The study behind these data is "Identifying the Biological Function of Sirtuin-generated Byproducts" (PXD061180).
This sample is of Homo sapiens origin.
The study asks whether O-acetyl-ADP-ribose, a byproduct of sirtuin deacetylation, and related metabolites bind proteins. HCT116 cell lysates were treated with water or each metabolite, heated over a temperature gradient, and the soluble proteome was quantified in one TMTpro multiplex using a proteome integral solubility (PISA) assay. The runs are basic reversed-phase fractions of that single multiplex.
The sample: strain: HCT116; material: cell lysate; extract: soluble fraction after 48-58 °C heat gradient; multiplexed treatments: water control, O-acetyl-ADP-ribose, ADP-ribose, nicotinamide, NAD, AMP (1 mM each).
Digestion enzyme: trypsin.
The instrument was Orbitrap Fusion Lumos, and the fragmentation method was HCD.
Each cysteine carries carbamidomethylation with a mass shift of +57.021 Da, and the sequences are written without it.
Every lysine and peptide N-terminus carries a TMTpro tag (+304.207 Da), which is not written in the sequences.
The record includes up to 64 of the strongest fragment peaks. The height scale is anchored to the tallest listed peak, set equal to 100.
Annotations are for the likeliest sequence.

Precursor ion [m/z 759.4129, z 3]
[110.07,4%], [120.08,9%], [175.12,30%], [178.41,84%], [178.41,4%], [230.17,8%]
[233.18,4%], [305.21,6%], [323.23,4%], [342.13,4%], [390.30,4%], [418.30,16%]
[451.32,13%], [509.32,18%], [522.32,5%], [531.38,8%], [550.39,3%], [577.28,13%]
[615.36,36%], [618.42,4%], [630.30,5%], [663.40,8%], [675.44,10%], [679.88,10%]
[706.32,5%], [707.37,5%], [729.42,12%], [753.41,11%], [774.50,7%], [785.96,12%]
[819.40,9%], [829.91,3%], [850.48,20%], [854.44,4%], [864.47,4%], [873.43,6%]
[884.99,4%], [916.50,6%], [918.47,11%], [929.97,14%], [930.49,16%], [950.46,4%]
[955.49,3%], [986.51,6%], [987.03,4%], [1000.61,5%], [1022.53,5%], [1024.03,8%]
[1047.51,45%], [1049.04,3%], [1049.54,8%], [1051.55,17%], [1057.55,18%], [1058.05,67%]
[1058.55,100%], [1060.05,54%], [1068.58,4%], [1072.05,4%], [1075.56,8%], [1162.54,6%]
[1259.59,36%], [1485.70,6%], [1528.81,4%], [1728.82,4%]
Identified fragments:
175.12	y1+
305.21	whole tag
342.13	PDE internal
390.30	a1+
418.30	b1+
509.32	b7++
531.38	b2+
577.28	y4+
615.36	b9++
618.42	b3+
630.30	y10++
675.44	b4+
679.88	b10++
706.32	y5+
729.42	b11++
753.41	parent-H2O+++
774.50	b5+
785.96	b12++
819.40	y6+
829.91	y14++
850.48	b13++
873.43	y15++
918.47	y7+
929.97	y16++
930.49	b14++
987.03	b15++
1000.61	b7-NH3+
1047.51	y8+
1051.55	b16++
1162.54	y9+
1259.59	y10+
1485.70	y12-NH3+
1728.82	y15-NH3+
Interpretation: LISGVSRPDEVLECIER
Match confidence: 99%
Calculated mass: 2275.2167 Da
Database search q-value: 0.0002
Protein: Queuine tRNA-ribosyltransferase accessory subunit 2 (QTRT2, Q9H974)
Location: 250-266
Organism: Homo sapiens
Observed mass: 2275.217 Da
Order taken from the database: S6-R7